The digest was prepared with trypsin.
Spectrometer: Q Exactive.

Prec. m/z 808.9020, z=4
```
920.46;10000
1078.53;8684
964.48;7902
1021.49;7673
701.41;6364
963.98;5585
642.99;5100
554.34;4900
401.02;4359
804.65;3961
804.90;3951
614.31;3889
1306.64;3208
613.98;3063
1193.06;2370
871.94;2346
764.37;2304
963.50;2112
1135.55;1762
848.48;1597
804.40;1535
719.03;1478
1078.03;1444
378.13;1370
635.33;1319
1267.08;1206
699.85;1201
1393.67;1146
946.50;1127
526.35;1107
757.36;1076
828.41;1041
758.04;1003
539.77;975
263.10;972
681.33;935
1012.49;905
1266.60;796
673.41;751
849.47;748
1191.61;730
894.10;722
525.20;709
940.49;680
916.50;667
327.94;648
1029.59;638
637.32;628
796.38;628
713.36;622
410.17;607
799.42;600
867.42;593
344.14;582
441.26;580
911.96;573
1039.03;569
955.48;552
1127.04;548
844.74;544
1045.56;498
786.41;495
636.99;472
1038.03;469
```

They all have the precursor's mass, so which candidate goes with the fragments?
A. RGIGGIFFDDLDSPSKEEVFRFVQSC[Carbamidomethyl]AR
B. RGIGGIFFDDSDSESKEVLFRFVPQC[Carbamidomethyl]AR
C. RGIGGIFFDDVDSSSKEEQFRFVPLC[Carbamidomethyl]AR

A.

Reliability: 99%
Peaks accounted for:
m/z 263.10: int. FD
m/z 344.14: int. DDL
m/z 378.13: int. FDD
m/z 410.17: int. FFD
m/z 441.26: b5
m/z 525.20: int. FFDD
m/z 526.35: a6
m/z 539.77: b10(2+)
m/z 554.34: b6
m/z 613.98: y15(3+)
m/z 614.31: y15(3+) iso1
m/z 635.33: y10(2+)
m/z 642.99: y16(3+)
m/z 673.41: a7
m/z 681.33: y17(3+)
m/z 699.85: y11(2+)
m/z 701.41: b7
m/z 719.03: y18(3+)
m/z 757.36: y19(3+)
m/z 764.37: y12(2+)
m/z 804.40: p-H2O(4+)
m/z 804.65: p-H2O(4+) iso1
m/z 804.90: p-H2O(4+) iso2
m/z 828.41: y13(2+)
m/z 844.74: y21(3+)
m/z 848.48: b8
m/z 867.42: y7
m/z 871.94: y14(2+)
m/z 920.46: y15(2+)
m/z 963.50: b9
m/z 963.98: y16(2+)
m/z 964.48: y16(2+) iso1
m/z 1012.49: y17-H2O(2+)
m/z 1021.49: y17(2+)
m/z 1078.03: y18(2+)
m/z 1078.53: b10
m/z 1135.55: y19(2+)
m/z 1191.61: b11
m/z 1193.06: y20(2+)
m/z 1266.60: y21(2+)
m/z 1306.64: b12
m/z 1393.67: b13